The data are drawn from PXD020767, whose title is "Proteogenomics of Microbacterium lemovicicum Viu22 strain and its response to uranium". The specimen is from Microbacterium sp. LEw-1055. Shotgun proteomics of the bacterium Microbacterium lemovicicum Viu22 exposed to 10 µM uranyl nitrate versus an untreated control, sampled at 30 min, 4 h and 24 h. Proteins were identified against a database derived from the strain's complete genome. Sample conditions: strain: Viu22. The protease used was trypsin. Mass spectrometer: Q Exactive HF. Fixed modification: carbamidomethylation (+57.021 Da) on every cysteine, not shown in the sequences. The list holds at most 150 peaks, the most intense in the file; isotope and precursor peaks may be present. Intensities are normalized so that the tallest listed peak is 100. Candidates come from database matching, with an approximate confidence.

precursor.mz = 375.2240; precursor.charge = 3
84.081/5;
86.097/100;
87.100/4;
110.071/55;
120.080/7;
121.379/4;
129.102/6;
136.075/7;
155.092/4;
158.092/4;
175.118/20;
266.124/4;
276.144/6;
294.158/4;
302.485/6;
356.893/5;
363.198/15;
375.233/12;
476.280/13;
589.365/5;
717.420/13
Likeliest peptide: LGVHQLLSTR (prob. 0.99)
Modifications: none
Molecular formula: C49H86N16O14
Theoretical neutral mass: 1122.6509 Da
Neutral mass: 1122.650 Da
Fragment assignments: imm(L/I) (86.097), imm(L/I) iso1 (87.100), imm(H) (110.071), y1-NH3 (158.092), y1 (175.118), int(HQ) (266.124), int(GVH) (294.158), y3 (363.198), y4 (476.280), y5 (589.365), y6 (717.420)